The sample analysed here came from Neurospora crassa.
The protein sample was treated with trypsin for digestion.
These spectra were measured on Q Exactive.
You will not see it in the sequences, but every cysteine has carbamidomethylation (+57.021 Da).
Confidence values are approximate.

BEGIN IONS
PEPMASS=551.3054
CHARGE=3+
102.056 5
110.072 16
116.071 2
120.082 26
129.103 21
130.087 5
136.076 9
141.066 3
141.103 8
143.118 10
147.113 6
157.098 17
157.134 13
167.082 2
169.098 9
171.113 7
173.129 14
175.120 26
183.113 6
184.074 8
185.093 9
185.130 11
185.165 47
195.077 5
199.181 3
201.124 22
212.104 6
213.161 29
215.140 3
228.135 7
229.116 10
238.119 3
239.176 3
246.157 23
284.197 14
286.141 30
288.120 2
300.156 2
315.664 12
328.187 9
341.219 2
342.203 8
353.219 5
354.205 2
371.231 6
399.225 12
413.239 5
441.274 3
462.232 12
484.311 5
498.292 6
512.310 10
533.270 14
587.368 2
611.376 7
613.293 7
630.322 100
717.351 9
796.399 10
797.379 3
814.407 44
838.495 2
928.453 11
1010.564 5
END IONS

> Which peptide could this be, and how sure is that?
- VLAVDLLNPSPASEAR, confident, 99%

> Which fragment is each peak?
175.120,y1
246.157,y2
462.232,y4
533.270,y5
630.322,y6
315.664,y6++
717.351,y7
814.407,y8
928.453,y9
213.161,b2
284.197,b3
498.292,b5
611.376,b6
838.495,b8
613.293,y6-NH3
796.399,y8-H2O
797.379,y8-NH3
185.165,a2
141.103,internal PA-CO
143.118,internal AV-CO
157.098,internal PS-CO
157.134,internal LA-CO
167.082,internal PS-H2O
169.098,internal PA
171.113,internal AV
185.093,internal PS
185.130,internal LA
212.104,internal NP
228.135,internal LN
286.141,internal AVD
288.120,internal ASE
328.187,internal VDL
341.219,internal LLN
342.203,internal DLL
399.225,internal LAVD
441.274,internal VDLL
102.056,immonium E

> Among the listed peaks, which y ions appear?
y1, y2, y4, y5, y6, y7, y8 and y9.

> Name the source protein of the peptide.
Small ribosomal subunit protein eS27 (crp-6, Q7RVN2), residues 2 to 17.